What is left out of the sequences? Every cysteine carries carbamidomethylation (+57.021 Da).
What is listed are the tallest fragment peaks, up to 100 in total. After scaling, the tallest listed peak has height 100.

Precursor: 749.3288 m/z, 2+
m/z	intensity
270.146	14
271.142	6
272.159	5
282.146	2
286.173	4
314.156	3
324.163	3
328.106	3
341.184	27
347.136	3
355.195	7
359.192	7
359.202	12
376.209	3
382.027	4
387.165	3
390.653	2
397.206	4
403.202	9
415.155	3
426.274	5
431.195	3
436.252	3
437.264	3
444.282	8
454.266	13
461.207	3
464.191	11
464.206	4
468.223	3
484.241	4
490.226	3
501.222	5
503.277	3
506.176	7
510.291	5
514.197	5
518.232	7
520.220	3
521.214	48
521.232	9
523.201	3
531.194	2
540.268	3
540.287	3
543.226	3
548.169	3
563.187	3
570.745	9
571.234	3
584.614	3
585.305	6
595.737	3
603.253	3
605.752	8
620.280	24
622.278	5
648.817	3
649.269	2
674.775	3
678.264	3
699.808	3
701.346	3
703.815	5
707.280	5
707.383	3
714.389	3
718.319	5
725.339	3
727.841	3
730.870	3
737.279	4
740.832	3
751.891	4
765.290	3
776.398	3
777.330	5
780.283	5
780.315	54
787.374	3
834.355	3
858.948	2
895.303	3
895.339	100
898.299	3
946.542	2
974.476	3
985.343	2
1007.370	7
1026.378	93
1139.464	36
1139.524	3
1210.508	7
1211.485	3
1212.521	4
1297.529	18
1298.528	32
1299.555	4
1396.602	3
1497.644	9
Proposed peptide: TVSALMDCVGCER 99%
Elemental formula: C58H100N18O22S3
Monoisotopic mass: 1496.6422 Da
Precursor error: +0.6 ppm
Intensity explained: 61%
Source protein: ERO1-like protein 2 (ero12, Q9Y7P1)
Order not fixed by the main ion series: C11-R13
Fragment annotation:
464.19	y3
521.21	y4
620.28	y5
780.32	y6
895.34	y7
1026.38	y8
1139.46	y9
1210.51	y10
605.75	y10++
1297.53	y11
649.27	y11++
1396.60	y12
359.19	b4
603.25	y5-NH3
270.15	b3-H2O
341.18	b4-H2O
454.27	b5-H2O
585.31	b6-H2O
1497.64	prec
272.16	internal SAL
403.20	internal SALM
431.20	internal ALMD
506.18	internal MDCV

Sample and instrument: Biological source: Schizosaccharomyces pombe 927. Conditions of this sample: material: mitochondria; extract: anti-cMyc immunoprecipitate. Digestion enzyme: trypsin. Instrument | timsTOF Pro.